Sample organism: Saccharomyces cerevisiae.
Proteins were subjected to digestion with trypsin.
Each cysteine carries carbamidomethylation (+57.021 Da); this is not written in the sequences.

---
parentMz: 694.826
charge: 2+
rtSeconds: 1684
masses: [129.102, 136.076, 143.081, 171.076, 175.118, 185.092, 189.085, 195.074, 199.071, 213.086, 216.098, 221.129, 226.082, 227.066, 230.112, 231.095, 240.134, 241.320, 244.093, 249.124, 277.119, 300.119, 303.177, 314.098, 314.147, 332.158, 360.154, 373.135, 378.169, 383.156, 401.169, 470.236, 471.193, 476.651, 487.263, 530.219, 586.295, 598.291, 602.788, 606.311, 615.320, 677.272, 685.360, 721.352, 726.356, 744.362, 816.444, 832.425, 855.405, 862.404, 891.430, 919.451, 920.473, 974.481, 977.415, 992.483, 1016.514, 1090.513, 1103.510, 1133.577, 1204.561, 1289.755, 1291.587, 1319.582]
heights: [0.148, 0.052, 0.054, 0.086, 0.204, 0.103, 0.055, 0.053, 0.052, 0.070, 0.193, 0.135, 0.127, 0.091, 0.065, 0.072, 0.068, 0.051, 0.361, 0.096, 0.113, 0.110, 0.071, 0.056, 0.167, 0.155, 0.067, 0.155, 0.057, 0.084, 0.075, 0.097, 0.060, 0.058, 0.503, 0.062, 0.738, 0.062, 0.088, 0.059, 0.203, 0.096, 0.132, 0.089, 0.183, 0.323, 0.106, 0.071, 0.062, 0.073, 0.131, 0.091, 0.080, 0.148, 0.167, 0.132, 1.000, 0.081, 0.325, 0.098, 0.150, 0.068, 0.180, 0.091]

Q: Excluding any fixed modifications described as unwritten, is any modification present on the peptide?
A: Nope.

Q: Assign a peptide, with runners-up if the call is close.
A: NEEPSFVPGQER (prob. 99%)

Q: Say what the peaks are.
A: 175.118 y1; 216.098 a2; 226.082 b2-H2O; 227.066 b2-NH3; 244.093 b2; 314.147 int PSF-H2O; 332.158 int PSF; 373.135 b3; 586.295 y5; 685.360 y6; 832.425 y7; 919.451 y8; 1016.514 y9

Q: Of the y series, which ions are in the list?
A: y1, y5, y6, y7, y8 and y9.

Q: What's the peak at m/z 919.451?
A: m/z 919.451 = y8; the last 8 residues (SFVPGQER), charge 1+.

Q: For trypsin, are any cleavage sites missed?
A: None were missed.